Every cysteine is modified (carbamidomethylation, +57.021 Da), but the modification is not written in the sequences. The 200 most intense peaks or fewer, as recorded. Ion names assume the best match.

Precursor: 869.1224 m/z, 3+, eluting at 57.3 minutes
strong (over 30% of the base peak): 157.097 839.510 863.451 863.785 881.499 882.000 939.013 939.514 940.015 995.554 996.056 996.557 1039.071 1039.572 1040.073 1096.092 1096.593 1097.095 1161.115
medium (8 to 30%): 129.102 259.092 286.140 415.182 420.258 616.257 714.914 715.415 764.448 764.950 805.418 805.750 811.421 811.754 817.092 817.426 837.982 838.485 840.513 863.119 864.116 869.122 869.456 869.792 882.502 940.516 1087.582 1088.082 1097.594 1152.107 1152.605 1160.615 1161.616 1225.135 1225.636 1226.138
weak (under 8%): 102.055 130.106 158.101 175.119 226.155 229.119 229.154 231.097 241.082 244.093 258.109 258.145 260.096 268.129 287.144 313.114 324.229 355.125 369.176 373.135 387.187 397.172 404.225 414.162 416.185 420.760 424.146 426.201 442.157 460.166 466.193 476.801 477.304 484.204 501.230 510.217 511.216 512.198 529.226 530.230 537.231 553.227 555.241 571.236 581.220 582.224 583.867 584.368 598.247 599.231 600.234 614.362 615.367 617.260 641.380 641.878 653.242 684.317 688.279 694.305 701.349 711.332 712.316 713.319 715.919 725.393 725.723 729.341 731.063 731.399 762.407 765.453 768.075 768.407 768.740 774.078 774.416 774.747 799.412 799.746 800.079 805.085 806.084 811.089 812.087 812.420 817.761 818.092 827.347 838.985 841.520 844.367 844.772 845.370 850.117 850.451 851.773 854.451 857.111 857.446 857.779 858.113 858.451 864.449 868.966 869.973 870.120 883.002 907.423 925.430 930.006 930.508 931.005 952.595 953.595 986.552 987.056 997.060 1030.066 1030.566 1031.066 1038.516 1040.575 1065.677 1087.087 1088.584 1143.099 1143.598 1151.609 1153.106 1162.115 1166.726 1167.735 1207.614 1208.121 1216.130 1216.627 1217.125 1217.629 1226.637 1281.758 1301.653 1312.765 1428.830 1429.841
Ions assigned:
- 175.119: y1+ +R
- 404.225: y3+ +TQ
- 614.362: y5+ +PI
- 839.510: y7+ +PK
- 420.258: y7++
- 952.595: y8+ +I
- 476.801: y8++
- 1065.677: y9+ +L
- 1166.726: y10+ +T
- 583.867: y10++
- 1281.758: y11+ +D
- 641.380: y11++
- 1428.830: y12+ +F
- 714.914: y12++
- 764.448: y13++ +V
- 837.982: y14++ +F
- 881.499: y15++ +S
- 939.013: y16++ +D
- 995.554: y17++ +L
- 1039.071: y18++ +S
- 1096.092: y19++ +N
- 1160.615: y20++ +E
- 774.078: y20+++
- 1225.135: y21++ +E
- 817.092: y21+++
- 850.117: y22+++ +V
- 157.097: b2+ +GV
- 286.140: b3+ +E
- 415.182: b4+ +E
- 529.226: b5+ +N
- 616.257: b6+ +S
- 729.341: b7+ +L
- 844.367: b8+ +D
- 1216.130: b22++
- 930.006: y16-H2O++
- 930.508: y16-NH3++
- 986.552: y17-H2O++
- 1030.066: y18-H2O++
- 1087.087: y19-H2O++
- 1087.582: y19-NH3++
- 1151.609: y20-H2O++
- 1216.627: y21-NH3++
- 268.129: b3-H2O+
- 397.172: b4-H2O+
- 512.198: b5-NH3+
- 598.247: b6-H2O+
- 599.231: b6-NH3+
- 711.332: b7-H2O+
- 712.316: b7-NH3+
- 827.347: b8-NH3+
- 1143.099: b21-H2O++
- 1207.614: b22-NH3++
- 129.102: a2+
- 258.145: a3+
- 387.187: a4+
- 501.230: a5+
- 701.349: a7+
- 863.119: p-H2O+++
- 863.451: p-NH3+++
- 869.122: p+++
- 226.155: internal PK
- 229.119: internal VE
- 231.097: internal EE-CO
- 241.082: internal EE-H2O
- 244.093: internal EN
- 259.092: internal EE
- 324.229: internal LIP
- 355.125: internal EEN-H2O
- 373.135: internal EEN
- 460.166: internal EENS
- 102.055: imm(E)
- 130.106: a2+ 13C
- 158.101: b2+ 13C
- 260.096: internal EE 13C
- 287.144: b3+ 13C
- 416.185: b4+ 13C
- 420.760: y7++ 13C
- 477.304: y8++ 13C
- 530.230: b5+ 13C
- 584.368: y10++ 13C
- 600.234: b6-NH3+ 13C
- 615.367: y5+ 13C
- 617.260: b6+ 13C
- 641.878: y11++ 13C
- 713.319: b7-NH3+ 13C
- 715.415: y12++ 13C
- 715.919: y12++ 13C2
- 764.950: y13++ 13C
- 765.453: y13++ 13C2
- 774.416: y20+++ 13C
- 774.747: y20+++ 13C2
- 817.426: y21+++ 13C
- 817.761: y21+++ 13C2
- 818.092: y21+++ 13C3
- 838.485: y14++ 13C
- 838.985: y14++ 13C2
- 840.513: y7+ 13C
- 841.520: y7+ 13C2
- 845.370: b8+ 13C
- 850.451: y22+++ 13C
- 863.785: p-NH3+++ 13C
- 864.116: p-NH3+++ 13C2
- 864.449: p-NH3+++ 13C3
- 869.456: p+++ 13C
- 869.792: p+++ 13C2
- 870.120: p+++ 13C3
- 882.000: y15++ 13C
- 882.502: y15++ 13C2
- 883.002: y15++ 13C3
- 931.005: y16-NH3++ 13C
- 939.514: y16++ 13C
- 940.015: y16++ 13C2
- 940.516: y16++ 13C3
- 953.595: y8+ 13C
- 987.056: y17-H2O++ 13C
- 996.056: y17++ 13C
- 996.557: y17++ 13C2
- 997.060: y17++ 13C3
- 1030.566: y18-H2O++ 13C
- 1031.066: y18-H2O++ 13C2
- 1039.572: y18++ 13C
- 1040.073: y18++ 13C2
- 1040.575: y18++ 13C3
- 1088.082: y19-NH3++ 13C
- 1088.584: y19-NH3++ 13C2
- 1096.593: y19++ 13C
- 1097.095: y19++ 13C2
- 1097.594: y19++ 13C3
- 1143.598: b21-H2O++ 13C
- 1152.107: y20-H2O++ 13C
- 1152.605: y20-H2O++ 13C2
- 1153.106: y20-H2O++ 13C3
- 1161.115: y20++ 13C
- 1161.616: y20++ 13C2
- 1162.115: y20++ 13C3
- 1167.735: y10+ 13C
- 1208.121: b22-NH3++ 13C
- 1217.125: y21-NH3++ 13C
- 1217.629: y21-NH3++ 13C2
- 1225.636: y21++ 13C
- 1226.138: y21++ 13C2
- 1226.637: y21++ 13C3
- 1429.841: y12+ 13C
Proposed peptides:
1. GVEENSLDSFVFDTLIPKPITQR (confidence 99%)
Modifications: none; Chemical formula: C117H185N29O38; Calculated monoisotopic mass: 2604.3435 Da; Precursor neutral mass: 2604.345 Da

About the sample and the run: Conditions of this sample: run type: standard. Method used for fragmentation: HCD. The peptides are synthetic standards.